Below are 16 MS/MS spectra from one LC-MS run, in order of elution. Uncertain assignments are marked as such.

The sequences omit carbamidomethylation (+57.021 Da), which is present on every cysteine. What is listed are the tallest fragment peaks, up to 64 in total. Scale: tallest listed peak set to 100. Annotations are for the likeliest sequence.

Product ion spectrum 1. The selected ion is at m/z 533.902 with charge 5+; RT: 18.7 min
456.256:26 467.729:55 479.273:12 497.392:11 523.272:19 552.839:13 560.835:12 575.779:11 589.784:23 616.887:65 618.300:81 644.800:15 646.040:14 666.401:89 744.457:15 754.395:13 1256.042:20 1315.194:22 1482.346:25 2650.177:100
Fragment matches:
y10^2: 616.887
y13^2: 744.457
b5: 523.272
b9^2: 467.729
b11^2: 589.784
b12^2: 618.300
Peptide candidates:
1. AGTRHPQEGPFGVVINRPLHKNIK	60%
Measured neutral mass: 2664.474 Da

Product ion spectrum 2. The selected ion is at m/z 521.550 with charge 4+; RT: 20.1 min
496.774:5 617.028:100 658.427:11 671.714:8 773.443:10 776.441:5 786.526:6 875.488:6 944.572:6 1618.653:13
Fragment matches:
y5: 658.427
y6: 786.526
y8: 944.572
y17^3: 617.028
b10-18^2: 496.774
Peptide candidates:
1. AYGGVVRGLHESAKLIEKR	60%
Measured neutral mass: 2082.171 Da

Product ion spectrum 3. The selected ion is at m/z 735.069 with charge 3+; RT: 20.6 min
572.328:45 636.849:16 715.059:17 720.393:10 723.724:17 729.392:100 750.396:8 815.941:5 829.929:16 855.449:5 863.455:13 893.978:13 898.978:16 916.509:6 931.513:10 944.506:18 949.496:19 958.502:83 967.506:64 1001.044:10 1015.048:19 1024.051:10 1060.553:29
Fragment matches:
y7: 916.509
y9^2: 572.328
y10^2: 636.849
y14^2: 863.455
y15^2: 898.978
y16^2: 967.506
b8: 931.513
b9: 1060.553
b14^2: 829.929
b15^2: 893.978
b16^2: 958.502
b17^2: 1015.048
b16-18^2: 949.496
precursor-17^3: 729.392
Peptide candidates:
1. LRHAQVPEEARELEKELR	99%
Modified residues: none
Share of listed intensity explained: 82%
Cleavages seen: 10 of 17
Protein's organism: Arabidopsis thaliana
Measured neutral mass: 2202.185 Da
Stretches of unproven order: L1-R2, Q5-E8, A10-R11, E12-E14

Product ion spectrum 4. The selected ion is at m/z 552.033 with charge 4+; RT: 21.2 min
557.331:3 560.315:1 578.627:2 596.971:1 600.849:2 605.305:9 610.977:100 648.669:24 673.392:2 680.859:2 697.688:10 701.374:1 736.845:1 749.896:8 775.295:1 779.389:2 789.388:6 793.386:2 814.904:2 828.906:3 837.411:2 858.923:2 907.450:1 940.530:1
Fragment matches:
y5: 560.315
y6: 673.392
y10^2: 557.331
y11^2: 600.849
y12^2: 680.859
y14^2: 789.388
y15^3: 578.627
y16^3: 610.977
y17^3: 648.669
y18^3: 697.688
y8-17: 940.530
y15-17^2: 858.923
y16-17^2: 907.450
b15-17^2: 814.904
Peptide candidates:
1. GGFIPRGCCSGVQRLNSLAR	98%
Modified residues: only the fixed ones
Share of listed intensity explained: 84%
Cleavages seen: 10 of 19
Protein's organism: Arabidopsis thaliana
Measured neutral mass: 2204.103 Da
Stretches of unproven order: G7-C8, G11-R14, N16-R20

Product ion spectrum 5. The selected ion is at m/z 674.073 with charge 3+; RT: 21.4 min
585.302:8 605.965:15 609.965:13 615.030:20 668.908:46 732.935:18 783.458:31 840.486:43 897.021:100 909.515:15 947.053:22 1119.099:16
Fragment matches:
y13^2: 668.908
y15^2: 732.935
y16^2: 783.458
y17^2: 840.486
y18^2: 897.021
Peptide candidates:
1. KVLNTGAPITVPVGRATLGR	90%
Modified residues: none
Share of listed intensity explained: 69%
Cleavages seen: 5 of 19
Measured neutral mass: 2019.197 Da
Stretches of unproven order: K1-V2, G6-A7, P8-R20

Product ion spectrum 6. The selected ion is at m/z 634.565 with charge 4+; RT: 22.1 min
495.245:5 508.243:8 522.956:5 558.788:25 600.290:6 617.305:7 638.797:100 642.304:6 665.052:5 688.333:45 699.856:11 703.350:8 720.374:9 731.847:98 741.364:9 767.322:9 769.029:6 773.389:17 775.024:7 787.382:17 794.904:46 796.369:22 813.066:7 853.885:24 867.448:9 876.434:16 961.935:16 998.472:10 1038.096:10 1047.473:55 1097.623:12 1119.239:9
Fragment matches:
y9^2: 558.788
y10^2: 638.797
y11^2: 688.333
y12^2: 731.847
y13^2: 796.369
y14^2: 853.885
y18^2: 1047.473
y20^3: 775.024
y6-17: 720.374
y7-17: 867.448
y8-17: 998.472
Peptide candidates:
1. VLTKTATNDESVCTMFGSRYVR	90%
Modified residues: only the fixed ones
Share of listed intensity explained: 63%
Cleavages seen: 8 of 21
Measured neutral mass: 2534.231 Da
Stretches of unproven order: V1-L2, T3-K4, T5-N8, T14-R22

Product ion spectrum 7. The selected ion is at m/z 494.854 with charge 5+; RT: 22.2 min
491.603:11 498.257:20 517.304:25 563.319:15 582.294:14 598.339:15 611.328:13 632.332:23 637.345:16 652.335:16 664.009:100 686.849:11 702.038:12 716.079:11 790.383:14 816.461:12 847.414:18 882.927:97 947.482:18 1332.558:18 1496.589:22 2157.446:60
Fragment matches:
y4: 517.304
y5: 632.332
y7: 816.461
y11^2: 652.335
y13^2: 790.383
y14^2: 847.414
y15^2: 882.927
y17^3: 664.009
Peptide candidates:
1. FGYIPKANFESREDALDDRVK	90%
Modified residues: none
Share of listed intensity explained: 54%
Cleavages seen: 8 of 20
Measured neutral mass: 2469.234 Da
Stretches of unproven order: F1-I4, P5-K6, F9-E10, S11-D14, A15-L16, D18-K21

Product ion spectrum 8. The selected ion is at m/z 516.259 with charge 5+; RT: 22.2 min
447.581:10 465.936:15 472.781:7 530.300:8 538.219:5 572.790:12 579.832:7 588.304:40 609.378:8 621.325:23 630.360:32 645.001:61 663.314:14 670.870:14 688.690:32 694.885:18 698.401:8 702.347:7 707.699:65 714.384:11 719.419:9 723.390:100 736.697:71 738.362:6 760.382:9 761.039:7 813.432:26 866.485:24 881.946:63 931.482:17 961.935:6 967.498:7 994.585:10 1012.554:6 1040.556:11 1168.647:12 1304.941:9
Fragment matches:
y6: 719.419
y7: 866.485
y8: 994.585
y11^2: 698.401
y11^3: 465.936
y13^2: 813.432
y14^2: 881.946
y14^3: 588.304
y15^2: 931.482
y15^3: 621.325
y16^3: 645.001
y17^3: 688.690
y18^3: 707.699
y19^3: 736.697
y20^3: 760.382
y10-18^2: 609.378
Peptide candidates:
1. [+42.0106]-ANAASGMAVHDDCKLKFMELKAK	95%
Modified residues: acetylation on the N-terminus
Share of listed intensity explained: 61%
Cleavages seen: 12 of 22
Measured neutral mass: 2576.259 Da
Stretches of unproven order: A1-A3, C13-L15, M18-K23

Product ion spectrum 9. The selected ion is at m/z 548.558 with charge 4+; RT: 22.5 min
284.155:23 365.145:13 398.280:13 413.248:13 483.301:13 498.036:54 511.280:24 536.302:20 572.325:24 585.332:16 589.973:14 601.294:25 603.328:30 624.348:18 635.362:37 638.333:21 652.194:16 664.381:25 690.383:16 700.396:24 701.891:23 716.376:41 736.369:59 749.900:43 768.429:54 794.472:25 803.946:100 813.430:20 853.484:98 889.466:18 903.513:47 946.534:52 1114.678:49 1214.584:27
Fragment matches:
y11^2: 572.325
y14^2: 768.429
y15^2: 803.946
y15^3: 536.302
y16^2: 853.484
y18^2: 946.534
y19^4: 498.036
Peptide candidates:
1. TTPSVVAYTKSGDRLVGQIAK	90%
Modified residues: none
Share of listed intensity explained: 37%
Cleavages seen: 6 of 20
Measured neutral mass: 2190.203 Da
Stretches of unproven order: S4-V5, Y8-K10, S11-K21

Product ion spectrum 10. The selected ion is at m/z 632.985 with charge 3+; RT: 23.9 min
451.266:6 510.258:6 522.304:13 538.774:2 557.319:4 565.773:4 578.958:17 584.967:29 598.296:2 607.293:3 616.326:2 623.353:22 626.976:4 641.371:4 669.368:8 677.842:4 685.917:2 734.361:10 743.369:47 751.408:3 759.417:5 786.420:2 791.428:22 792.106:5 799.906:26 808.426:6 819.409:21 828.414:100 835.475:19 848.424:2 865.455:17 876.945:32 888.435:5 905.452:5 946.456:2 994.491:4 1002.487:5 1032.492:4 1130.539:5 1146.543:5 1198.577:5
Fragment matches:
y3: 451.266
y4: 522.304
y5: 623.353
y6: 751.408
y7: 808.426
y8: 865.455
y9: 994.491
y11: 1198.577
y12^2: 677.842
y13^2: 743.369
y14^2: 799.906
y15^2: 828.414
y16^2: 876.945
y16^3: 584.967
y17^2: 905.452
b10: 1032.492
b12: 1146.543
y8-17: 848.424
y13-18^2: 734.361
y15-18^2: 819.409
precursor-18^3: 626.976
Peptide candidates:
1. SGPGIMRGFEGGQTALYR	99%
Modified residues: none
Share of listed intensity explained: 75%
Cleavages seen: 14 of 17
Protein's organism: Arabidopsis thaliana
Measured neutral mass: 1895.933 Da
Stretches of unproven order: G8-F9, L16-R18

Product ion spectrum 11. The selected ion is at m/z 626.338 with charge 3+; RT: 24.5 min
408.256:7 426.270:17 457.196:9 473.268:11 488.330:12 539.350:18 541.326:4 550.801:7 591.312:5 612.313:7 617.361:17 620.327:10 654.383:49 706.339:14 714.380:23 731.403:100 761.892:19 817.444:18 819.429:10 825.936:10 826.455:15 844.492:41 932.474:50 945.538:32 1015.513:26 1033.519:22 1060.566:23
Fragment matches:
y5: 617.361
y6: 731.403
y7: 844.492
y8: 945.538
y8^2: 473.268
y9: 1060.566
y10^2: 612.313
y13^2: 761.892
y14^2: 825.936
b4: 426.270
b5: 539.350
b6: 654.383
b7: 817.444
b8: 932.474
b9: 1033.519
y6-17: 714.380
b4-18: 408.256
b9-18: 1015.513
precursor-18^3: 620.327
Peptide candidates:
1. [+42.0106]-ALKALDYDTLNENVKK	99%
Modified residues: acetylation on the N-terminus
Share of listed intensity explained: 87%
Cleavages seen: 10 of 15
Protein's organism: Arabidopsis thaliana
Measured neutral mass: 1875.992 Da
Stretches of unproven order: A1-L2, E12-K16

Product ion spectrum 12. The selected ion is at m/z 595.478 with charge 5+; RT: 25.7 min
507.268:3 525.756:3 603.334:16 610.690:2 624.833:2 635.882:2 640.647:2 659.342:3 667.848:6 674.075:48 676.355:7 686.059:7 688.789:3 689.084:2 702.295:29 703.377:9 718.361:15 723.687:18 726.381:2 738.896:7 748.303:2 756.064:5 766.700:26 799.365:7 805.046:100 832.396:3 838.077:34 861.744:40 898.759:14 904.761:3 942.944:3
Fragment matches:
y4: 507.268
y9^2: 603.334
y10^2: 667.848
y11^2: 703.377
y12^2: 738.896
y17^3: 723.687
y18^3: 766.700
y19^3: 805.046
y20^3: 838.077
y21^3: 861.744
y10-17^2: 659.342
Peptide candidates:
1. MMQAVDEERYDEAAEWRDKLGQFR	90%
Modified residues: none
Share of listed intensity explained: 62%
Cleavages seen: 10 of 23
Protein's organism: Arabidopsis thaliana
Measured neutral mass: 2972.354 Da
Stretches of unproven order: M1-Q3, E8-E12, W16-L20, G21-R24

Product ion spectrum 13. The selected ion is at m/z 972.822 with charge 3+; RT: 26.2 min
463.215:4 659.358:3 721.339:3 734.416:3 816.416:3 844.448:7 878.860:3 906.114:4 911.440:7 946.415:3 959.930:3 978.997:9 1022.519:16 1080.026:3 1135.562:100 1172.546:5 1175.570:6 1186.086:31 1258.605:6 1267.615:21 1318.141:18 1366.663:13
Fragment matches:
y15^2: 844.448
y18^2: 978.997
y19^2: 1022.519
y21^2: 1135.562
y22^2: 1186.086
y23^2: 1267.615
y24^2: 1318.141
y25^2: 1366.663
y23-18^2: 1258.605
int(PTYT): 463.215
Peptide candidates:
1. ALPTYTPESPGDATRNLSQQCLNALAK	90%
Modified residues: only the fixed ones
Share of listed intensity explained: 83%
Cleavages seen: 8 of 26
Measured neutral mass: 2915.444 Da
Stretches of unproven order: A1-L2, P7-E8, P10-D12, A13-K27

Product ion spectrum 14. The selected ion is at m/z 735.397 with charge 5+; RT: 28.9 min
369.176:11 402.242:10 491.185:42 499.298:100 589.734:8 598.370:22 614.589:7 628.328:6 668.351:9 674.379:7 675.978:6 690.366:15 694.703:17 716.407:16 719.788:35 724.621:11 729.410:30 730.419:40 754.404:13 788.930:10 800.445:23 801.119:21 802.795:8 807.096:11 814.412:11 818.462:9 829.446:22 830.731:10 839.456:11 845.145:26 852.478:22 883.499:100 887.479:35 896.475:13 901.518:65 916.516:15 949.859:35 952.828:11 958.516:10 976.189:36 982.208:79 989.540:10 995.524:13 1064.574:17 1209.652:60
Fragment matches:
y4: 402.242
y5: 499.298
y6: 598.370
y7: 729.410
y8: 800.445
y9: 887.479
y13^2: 628.328
b8: 814.412
b16^2: 852.478
b23^2: 1209.652
b26^3: 896.475
b28^3: 958.516
int(VPGD): 369.176
Peptide candidates:
1. GIDGSRVEKVLEAVHIASNKNTVPGDVSAMVPGGIR	90%
Modified residues: none
Share of listed intensity explained: 32%
Cleavages seen: 10 of 35
Measured neutral mass: 3671.949 Da
Stretches of unproven order: G1-E8, K9-I16, A17-V23, P24-D26, G33-R36

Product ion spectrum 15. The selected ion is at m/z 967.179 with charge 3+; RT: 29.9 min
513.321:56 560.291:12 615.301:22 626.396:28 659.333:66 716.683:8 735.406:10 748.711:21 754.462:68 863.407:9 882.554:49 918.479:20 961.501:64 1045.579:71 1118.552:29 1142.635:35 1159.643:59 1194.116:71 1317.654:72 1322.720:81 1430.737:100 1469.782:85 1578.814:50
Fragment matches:
y4: 513.321
y5: 626.396
y6: 754.462
y7: 882.554
y9: 1159.643
y10: 1322.720
y11: 1469.782
y11^2: 735.406
b10: 1118.552
b12: 1317.654
b12^2: 659.333
b13: 1430.737
b20^2: 1194.116
y9-17: 1142.635
b11-17^2: 615.301
precursor-17^3: 961.501
Peptide candidates:
1. [+42.0106]-ATGQLFSRNTQALFYNYKQLPIQR	90%
Modified residues: acetylation on the N-terminus
Share of listed intensity explained: 82%
Cleavages seen: 9 of 23
Measured neutral mass: 2898.515 Da
Stretches of unproven order: A1-T10, Q11-A12, N16-Y17, P21-R24

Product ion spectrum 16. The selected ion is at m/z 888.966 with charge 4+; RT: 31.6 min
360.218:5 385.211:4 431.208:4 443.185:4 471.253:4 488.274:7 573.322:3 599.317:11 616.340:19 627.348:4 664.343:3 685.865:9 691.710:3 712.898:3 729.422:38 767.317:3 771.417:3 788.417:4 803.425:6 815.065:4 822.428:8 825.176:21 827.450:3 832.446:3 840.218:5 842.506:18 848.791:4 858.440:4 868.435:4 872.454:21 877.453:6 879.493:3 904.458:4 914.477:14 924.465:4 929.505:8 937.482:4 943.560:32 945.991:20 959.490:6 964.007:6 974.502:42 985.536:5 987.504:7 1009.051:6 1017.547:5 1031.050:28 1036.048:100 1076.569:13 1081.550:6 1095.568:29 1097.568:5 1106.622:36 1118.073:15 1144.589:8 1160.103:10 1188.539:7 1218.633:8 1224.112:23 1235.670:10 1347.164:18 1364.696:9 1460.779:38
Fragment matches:
y3: 360.218
y4: 488.274
y5: 616.340
y6: 729.422
y7: 842.506
y8: 943.560
y9: 1106.622
y10: 1235.670
y13^2: 803.425
b4: 385.211
b14: 1460.779
b16^2: 872.454
b17^2: 945.991
b18^2: 974.502
b19^2: 1031.050
b20^2: 1095.568
b22^2: 1224.112
b24^3: 904.458
y4-17: 471.253
y5-17: 599.317
y10-17: 1218.633
b17-17^2: 937.482
b24-18^2: 1347.164
int(PWF): 431.208
Peptide candidates:
1. AAEIFSNKKVSGEVPWFGIEQEYTLLQQNVK	99%
Modified residues: none
Share of listed intensity explained: 56%
Cleavages seen: 15 of 30
Measured neutral mass: 3551.835 Da
Stretches of unproven order: A1-I4, F5-V14, P15-W16, N29-K31

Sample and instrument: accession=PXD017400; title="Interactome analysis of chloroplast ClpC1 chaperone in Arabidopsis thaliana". Sample source (organism): Arabidopsis thaliana. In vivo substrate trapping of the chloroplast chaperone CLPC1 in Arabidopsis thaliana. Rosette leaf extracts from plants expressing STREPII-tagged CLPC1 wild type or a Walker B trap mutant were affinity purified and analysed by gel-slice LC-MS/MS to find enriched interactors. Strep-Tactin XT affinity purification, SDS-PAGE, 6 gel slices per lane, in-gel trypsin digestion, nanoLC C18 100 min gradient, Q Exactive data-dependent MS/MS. The sample: material: rosette leaf, StrepTactin affinity eluate. Enzymatic digestion was performed using trypsin. The instrument was Q Exactive.